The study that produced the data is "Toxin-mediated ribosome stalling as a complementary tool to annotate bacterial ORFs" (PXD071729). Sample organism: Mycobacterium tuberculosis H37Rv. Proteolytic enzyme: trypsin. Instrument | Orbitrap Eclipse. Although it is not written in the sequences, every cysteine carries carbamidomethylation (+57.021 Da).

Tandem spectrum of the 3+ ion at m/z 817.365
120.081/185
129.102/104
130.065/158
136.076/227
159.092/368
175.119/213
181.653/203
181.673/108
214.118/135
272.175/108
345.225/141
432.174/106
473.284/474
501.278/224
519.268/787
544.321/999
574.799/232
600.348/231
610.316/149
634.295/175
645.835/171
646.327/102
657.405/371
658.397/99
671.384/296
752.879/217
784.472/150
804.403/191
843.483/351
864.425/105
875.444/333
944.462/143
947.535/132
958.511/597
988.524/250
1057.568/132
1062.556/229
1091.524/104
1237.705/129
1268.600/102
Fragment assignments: 136.076 (Y immonium), 159.092 (W immonium), 175.119 (y1), 214.118 (internal-NV), 345.225 (y3), 432.174 (b4), 473.284 (y5), 544.321 (y6), 657.405 (y7), 843.483 (y8), 958.511 (y9)
Interpretation: DSQTGDGPDDAGYNVDWLAGAIGR
Probability: 90%
Intensity explained: 42%
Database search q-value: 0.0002
Protein match: 2-oxoadipate dioxygenase/decarboxylase (Rv3292, P9WL01)
Location: 374-397
Protein's organism: Mycobacterium tuberculosis
Measured neutral mass: 2449.073 Da